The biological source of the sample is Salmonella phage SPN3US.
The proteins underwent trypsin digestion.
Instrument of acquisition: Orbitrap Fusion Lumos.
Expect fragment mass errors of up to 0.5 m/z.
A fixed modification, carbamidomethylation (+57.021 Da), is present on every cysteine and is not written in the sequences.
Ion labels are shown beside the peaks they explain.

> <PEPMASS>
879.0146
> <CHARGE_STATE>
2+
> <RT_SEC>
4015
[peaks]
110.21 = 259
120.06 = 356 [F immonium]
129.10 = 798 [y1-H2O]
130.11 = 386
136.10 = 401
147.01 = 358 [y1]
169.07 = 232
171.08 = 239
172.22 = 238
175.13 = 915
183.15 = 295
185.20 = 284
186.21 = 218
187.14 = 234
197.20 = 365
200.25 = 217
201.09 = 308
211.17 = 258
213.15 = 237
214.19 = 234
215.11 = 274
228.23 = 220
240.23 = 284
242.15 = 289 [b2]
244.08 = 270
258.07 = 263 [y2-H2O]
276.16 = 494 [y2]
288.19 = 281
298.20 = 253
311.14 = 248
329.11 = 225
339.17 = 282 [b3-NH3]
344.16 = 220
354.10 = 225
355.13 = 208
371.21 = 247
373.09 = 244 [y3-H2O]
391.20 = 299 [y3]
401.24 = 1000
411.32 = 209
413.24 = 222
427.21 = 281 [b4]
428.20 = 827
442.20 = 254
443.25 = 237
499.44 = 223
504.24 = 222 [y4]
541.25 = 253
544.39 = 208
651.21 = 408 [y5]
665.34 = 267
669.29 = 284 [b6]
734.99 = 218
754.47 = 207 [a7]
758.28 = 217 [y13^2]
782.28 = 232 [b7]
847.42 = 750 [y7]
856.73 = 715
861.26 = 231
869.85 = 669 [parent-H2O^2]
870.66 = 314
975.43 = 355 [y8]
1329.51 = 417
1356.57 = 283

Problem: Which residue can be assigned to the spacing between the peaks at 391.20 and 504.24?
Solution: Subtraction gives 113.04, which matches the residue mass of leucine or isoleucine (L/I) (113.08).

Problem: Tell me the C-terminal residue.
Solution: K (lysine).

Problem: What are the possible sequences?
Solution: KLNAELIKPVFLDEK (0.99)

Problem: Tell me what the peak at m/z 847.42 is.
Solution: m/z 847.42, ion y7, the last 7 residues (PVFLDEK), charge 1+.

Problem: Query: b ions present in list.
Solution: b2, b4, b6 and b7.